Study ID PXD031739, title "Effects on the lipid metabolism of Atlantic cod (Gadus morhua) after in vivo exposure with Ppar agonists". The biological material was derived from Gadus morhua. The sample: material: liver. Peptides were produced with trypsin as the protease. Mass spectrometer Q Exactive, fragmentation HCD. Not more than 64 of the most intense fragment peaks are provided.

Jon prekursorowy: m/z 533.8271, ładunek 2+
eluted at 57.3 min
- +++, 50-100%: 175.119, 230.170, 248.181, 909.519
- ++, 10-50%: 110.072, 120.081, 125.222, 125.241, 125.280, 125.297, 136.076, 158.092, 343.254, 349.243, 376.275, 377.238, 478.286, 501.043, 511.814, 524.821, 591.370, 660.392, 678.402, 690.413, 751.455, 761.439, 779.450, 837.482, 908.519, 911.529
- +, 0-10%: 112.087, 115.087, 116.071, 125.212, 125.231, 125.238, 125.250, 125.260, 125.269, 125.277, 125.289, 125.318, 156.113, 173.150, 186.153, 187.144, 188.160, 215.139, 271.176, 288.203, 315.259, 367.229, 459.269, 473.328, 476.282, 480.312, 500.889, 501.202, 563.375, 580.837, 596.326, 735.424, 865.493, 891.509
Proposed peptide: [TMT6plex]-FTLSTLR
ID confidence: confident
Runners-up: none in contention
Modifications: a TMT 6/10/11-plex tag on the N-terminus | Formula: C46[13C]4H84N11[15N]O13 | Error: +1.0 ppm | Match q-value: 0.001 | Neutral mass: 1065.640 Da
Fragment matches: y1 (175.12), y2 (288.20), y4 (476.28), y6 (690.41), b1 (377.24), b2 (478.29), b3 (591.37), b4 (678.40), b5 (779.45), y1-NH3 (158.09), y2-NH3 (271.18), b4-H2O (660.39), b5-H2O (761.44), a1 (349.24), a3 (563.38), a5 (751.46), p-H2O^2 (524.82), imm. R-NH3 (112.09), imm. F (120.08), cleaved tag (230.17)